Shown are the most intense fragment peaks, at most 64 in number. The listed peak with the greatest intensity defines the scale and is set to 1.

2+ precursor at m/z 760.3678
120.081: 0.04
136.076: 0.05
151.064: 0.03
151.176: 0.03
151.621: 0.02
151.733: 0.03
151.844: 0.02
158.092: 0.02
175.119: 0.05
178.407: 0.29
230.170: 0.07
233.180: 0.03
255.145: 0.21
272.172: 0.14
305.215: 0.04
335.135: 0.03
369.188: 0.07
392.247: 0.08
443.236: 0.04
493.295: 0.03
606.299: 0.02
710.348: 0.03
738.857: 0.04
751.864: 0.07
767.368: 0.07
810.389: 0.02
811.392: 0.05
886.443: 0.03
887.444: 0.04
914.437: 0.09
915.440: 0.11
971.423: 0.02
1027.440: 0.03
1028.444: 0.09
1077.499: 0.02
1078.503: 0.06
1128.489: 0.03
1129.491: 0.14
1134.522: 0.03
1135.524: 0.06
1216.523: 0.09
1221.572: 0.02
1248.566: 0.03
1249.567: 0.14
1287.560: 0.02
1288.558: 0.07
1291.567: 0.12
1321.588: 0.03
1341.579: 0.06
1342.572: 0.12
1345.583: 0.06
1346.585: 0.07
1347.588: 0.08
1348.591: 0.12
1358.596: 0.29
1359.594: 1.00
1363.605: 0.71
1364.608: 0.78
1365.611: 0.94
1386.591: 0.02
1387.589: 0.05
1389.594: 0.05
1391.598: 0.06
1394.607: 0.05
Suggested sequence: [TMTpro]-STGC[Carbamidomethyl]GFYGNPR (confidence 99%)
Precursor error: +0.0 ppm
Measured neutral mass: 1518.721 Da
Cleavage: one end was not made by the enzyme
Order taken from the database: G3-C4
Interpreted peaks:
120.081: 0.04 <imm. F>
136.076: 0.05 <imm. Y>
151.064: 0.03 <unassigned>
151.176: 0.03 <unassigned>
151.621: 0.02 <unassigned>
151.733: 0.03 <unassigned>
151.844: 0.02 <unassigned>
158.092: 0.02 <y1-NH3>
175.119: 0.05 <y1>
178.407: 0.29 <unassigned>
230.170: 0.07 <unassigned>
233.180: 0.03 <unassigned>
255.145: 0.21 <y2-NH3>
272.172: 0.14 <y2>
305.215: 0.04 <tag ion>
335.135: 0.03 <unassigned>
369.188: 0.07 <y3-NH3>
392.247: 0.08 <b1>
443.236: 0.04 <y4>
493.295: 0.03 <b2>
606.299: 0.02 <y5>
710.348: 0.03 <b4>
738.857: 0.04 <unassigned>
751.864: 0.07 <unassigned>
767.368: 0.07 <b5>
810.389: 0.02 <y7>
811.392: 0.05 <unassigned>
886.443: 0.03 <a6>
887.444: 0.04 <unassigned>
914.437: 0.09 <b6>
915.440: 0.11 <unassigned>
971.423: 0.02 <unassigned>
1027.440: 0.03 <y9>
1028.444: 0.09 <unassigned>
1077.499: 0.02 <b7>
1078.503: 0.06 <unassigned>
1128.489: 0.03 <y10>
1129.491: 0.14 <unassigned>
1134.522: 0.03 <b8>
1135.524: 0.06 <unassigned>
1216.523: 0.09 <unassigned>
1221.572: 0.02 <unassigned>
1248.566: 0.03 <b9>
1249.567: 0.14 <unassigned>
1287.560: 0.02 <unassigned>
1288.558: 0.07 <unassigned>
1291.567: 0.12 <unassigned>
1321.588: 0.03 <unassigned>
1341.579: 0.06 <unassigned>
1342.572: 0.12 <unassigned>
1345.583: 0.06 <unassigned>
1346.585: 0.07 <unassigned>
1347.588: 0.08 <unassigned>
1348.591: 0.12 <unassigned>
1358.596: 0.29 <unassigned>
1359.594: 1.00 <unassigned>
1363.605: 0.71 <unassigned>
1364.608: 0.78 <unassigned>
1365.611: 0.94 <unassigned>
1386.591: 0.02 <unassigned>
1387.589: 0.05 <unassigned>
1389.594: 0.05 <unassigned>
1391.598: 0.06 <unassigned>
1394.607: 0.05 <unassigned>

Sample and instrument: This one is from Homo sapiens. Sample details: strain: HCT116; material: cell lysate; extract: soluble fraction after 48-58 °C heat gradient; multiplexed treatments: water control, O-acetyl-ADP-ribose, ADP-ribose, nicotinamide, NAD, AMP (1 mM each). For digestion, trypsin was used. Setup: Orbitrap Fusion Lumos, HCD.